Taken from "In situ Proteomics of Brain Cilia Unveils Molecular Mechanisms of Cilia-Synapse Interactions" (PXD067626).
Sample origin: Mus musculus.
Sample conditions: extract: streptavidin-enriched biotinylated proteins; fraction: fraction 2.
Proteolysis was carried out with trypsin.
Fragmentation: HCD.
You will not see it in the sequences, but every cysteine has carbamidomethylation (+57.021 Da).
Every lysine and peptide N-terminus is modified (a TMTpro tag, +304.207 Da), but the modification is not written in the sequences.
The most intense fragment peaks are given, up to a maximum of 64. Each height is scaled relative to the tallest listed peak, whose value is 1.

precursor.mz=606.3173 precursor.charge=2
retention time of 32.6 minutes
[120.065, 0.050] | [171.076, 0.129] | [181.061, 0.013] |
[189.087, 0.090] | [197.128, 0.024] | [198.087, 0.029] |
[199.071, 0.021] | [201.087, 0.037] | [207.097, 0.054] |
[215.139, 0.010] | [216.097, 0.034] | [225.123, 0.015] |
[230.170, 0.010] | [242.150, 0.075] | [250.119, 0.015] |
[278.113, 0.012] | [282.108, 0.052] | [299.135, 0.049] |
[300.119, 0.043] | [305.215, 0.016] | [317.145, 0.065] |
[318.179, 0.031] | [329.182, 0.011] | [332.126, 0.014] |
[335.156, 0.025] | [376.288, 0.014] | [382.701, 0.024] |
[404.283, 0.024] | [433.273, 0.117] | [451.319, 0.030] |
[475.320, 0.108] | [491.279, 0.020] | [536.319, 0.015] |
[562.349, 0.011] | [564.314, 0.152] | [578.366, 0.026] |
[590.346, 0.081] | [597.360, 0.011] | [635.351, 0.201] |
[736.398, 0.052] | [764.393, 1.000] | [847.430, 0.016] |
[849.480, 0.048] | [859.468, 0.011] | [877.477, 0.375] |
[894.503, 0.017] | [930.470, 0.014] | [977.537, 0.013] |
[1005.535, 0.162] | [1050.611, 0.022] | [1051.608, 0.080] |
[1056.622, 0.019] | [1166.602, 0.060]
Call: QMAEIQST
Estimated probability: 0.99
Formula: C44[13C]7H87N11[15N]2O18S
Precursor mass error: +1.0 ppm
Share of listed intensity explained: 73%
Bond coverage: 7 of 7
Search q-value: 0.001
Protein's organism: Mus musculus
Measured neutral mass: 1210.620 Da
Peptide ends: one end was not made by the enzyme
Order taken from the database: none
Explained peaks:
[120.065, 0.050] y1 | [171.076, 0.129] n/a | [181.061, 0.013] n/a |
[189.087, 0.090] y2-H2O | [197.128, 0.024] n/a | [198.087, 0.029] internal-QS-H2O |
[199.071, 0.021] n/a | [201.087, 0.037] internal-AE | [207.097, 0.054] y2 |
[215.139, 0.010] n/a | [216.097, 0.034] internal-QS | [225.123, 0.015] n/a |
[230.170, 0.010] n/a | [242.150, 0.075] internal-IQ | [250.119, 0.015] n/a |
[278.113, 0.012] n/a | [282.108, 0.052] n/a | [299.135, 0.049] n/a |
[300.119, 0.043] n/a | [305.215, 0.016] cleaved tag | [317.145, 0.065] y3-H2O |
[318.179, 0.031] n/a | [329.182, 0.011] internal-IQS | [332.126, 0.014] internal-MAE |
[335.156, 0.025] y3 | [376.288, 0.014] n/a | [382.701, 0.024] n/a |
[404.283, 0.024] n/a | [433.273, 0.117] b1 | [451.319, 0.030] n/a |
[475.320, 0.108] n/a | [491.279, 0.020] n/a | [536.319, 0.015] a2 |
[562.349, 0.011] n/a | [564.314, 0.152] b2 | [578.366, 0.026] n/a |
[590.346, 0.081] n/a | [597.360, 0.011] n/a | [635.351, 0.201] b3 |
[736.398, 0.052] a4 | [764.393, 1.000] b4 | [847.430, 0.016] n/a |
[849.480, 0.048] a5 | [859.468, 0.011] b5-H2O | [877.477, 0.375] b5 |
[894.503, 0.017] n/a | [930.470, 0.014] n/a | [977.537, 0.013] a6 |
[1005.535, 0.162] b6 | [1050.611, 0.022] n/a | [1051.608, 0.080] n/a |
[1056.622, 0.019] n/a | [1166.602, 0.060] n/a